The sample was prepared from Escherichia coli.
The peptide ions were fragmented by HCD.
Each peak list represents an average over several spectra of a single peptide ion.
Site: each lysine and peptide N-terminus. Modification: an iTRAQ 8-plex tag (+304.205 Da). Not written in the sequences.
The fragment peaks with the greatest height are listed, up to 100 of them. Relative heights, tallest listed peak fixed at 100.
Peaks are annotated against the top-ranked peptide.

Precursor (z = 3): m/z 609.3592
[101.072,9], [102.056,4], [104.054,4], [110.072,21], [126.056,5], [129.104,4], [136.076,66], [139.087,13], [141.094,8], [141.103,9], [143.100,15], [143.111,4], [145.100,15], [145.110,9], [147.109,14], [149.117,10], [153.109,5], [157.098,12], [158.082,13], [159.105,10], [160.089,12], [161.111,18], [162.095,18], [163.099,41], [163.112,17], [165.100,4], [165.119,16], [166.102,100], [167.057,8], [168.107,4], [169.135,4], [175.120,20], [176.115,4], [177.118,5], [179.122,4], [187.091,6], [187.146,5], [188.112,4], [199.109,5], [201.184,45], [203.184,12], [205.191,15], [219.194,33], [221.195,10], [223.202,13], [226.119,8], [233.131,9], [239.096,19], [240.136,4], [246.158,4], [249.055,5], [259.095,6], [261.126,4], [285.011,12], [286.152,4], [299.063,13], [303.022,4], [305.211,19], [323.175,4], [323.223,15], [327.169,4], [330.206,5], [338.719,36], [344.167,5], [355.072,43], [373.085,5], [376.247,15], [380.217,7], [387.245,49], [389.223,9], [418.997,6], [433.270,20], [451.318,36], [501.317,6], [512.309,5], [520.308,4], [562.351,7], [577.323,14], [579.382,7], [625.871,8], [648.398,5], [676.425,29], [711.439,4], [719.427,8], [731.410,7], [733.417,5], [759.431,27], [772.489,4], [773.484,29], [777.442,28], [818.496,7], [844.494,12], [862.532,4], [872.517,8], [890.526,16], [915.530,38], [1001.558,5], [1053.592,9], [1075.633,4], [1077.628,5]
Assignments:
451.318: y1
579.382: y2
676.425: y3
338.719: y3^2
773.484: y4
387.245: y4^2
433.270: b1
520.308: b2
577.323: b3
777.442: b5
890.526: b6
1053.592: b7
562.351: y2-NH3
330.206: y3-NH3^2
759.431: b5-H2O
872.517: b6-H2O
862.532: a6
323.175: internal-PPQ
101.072: immonium Q
136.076: immonium Y
305.211: intact tag
First choice: QSGVTIYPPQK (99%)
Modifications: only the fixed ones; Elemental formula: C69[13C]14H136N20[15N]2O23; Monoisotopic mass: 1825.0559 Da; Explained intensity: 32%; Bonds covered: 9 of 10; From protein: Uracil-DNA glycosylase (ung, P12295); Taxon: Escherichia coli; Order not shown by the fragments: V4-T5